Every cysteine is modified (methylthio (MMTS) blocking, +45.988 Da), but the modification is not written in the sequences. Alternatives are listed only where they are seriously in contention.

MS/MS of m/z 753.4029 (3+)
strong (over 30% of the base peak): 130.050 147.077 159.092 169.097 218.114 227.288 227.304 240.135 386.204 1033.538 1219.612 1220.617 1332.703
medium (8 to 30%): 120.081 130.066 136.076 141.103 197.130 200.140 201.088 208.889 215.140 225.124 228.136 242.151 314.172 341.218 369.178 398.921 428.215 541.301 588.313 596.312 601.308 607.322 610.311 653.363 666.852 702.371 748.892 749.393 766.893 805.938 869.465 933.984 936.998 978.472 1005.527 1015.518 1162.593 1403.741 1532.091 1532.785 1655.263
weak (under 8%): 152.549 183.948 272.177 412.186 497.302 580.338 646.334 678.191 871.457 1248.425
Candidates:
  LQVEHPVTEWIAEINLPAAQ, 0.90
PTMs: none
Theoretical neutral mass: 2257.1743 Da
Error: +5.6 ppm
Intensity explained: 71%
Backbone bonds with an ion: 11 of 19
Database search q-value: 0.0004
Specificity: one end was not made by the enzyme
Residues whose order the peaks leave open: L1-Q2, E4-H5, P6-E9, I14-L16, P17-A18
Peak annotations: 147.077 (y1); 386.204 (y4); 159.092 (immonium W); 240.135 (int PAA); 218.114 (y2); 1033.538 (b9); 1220.617 (b10 13C); 130.050 (y1-NH3); 169.097 (int PA); 1219.612 (b10); 1332.703 (b11); 666.852 (b11++); 201.088 (y2-NH3); 1532.785 (b13); 610.311 (b10++); 702.371 (b12++); 242.151 (b2); 607.322 (b5); 228.136 (int QV); 141.103 (int PA-CO); 766.893 (b13++); 428.215 (int AEIN); 314.172 (int IAE); 1403.741 (b12); 225.124 (b2-NH3); 197.130 (int PV); 596.312 (y6-NH3); 936.998 (b16++); 601.308 (b10-H2O++); 1015.518 (b9-H2O); 369.178 (y4-NH3); 341.218 (b3); 200.140 (int QV-CO); 871.457 (b15-H2O++)

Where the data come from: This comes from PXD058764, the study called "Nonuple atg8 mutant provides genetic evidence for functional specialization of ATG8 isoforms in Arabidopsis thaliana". Species: Arabidopsis thaliana. Sample conditions: strain: Col-0; material: seedlings, 7-day-old; extract: streptavidin pull-down of biotinylated proteins, on-bead trypsin digest. Protease for the digest: trypsin. The peptide ions were fragmented by HCD; the mass spectrometer was Orbitrap Exploris 480.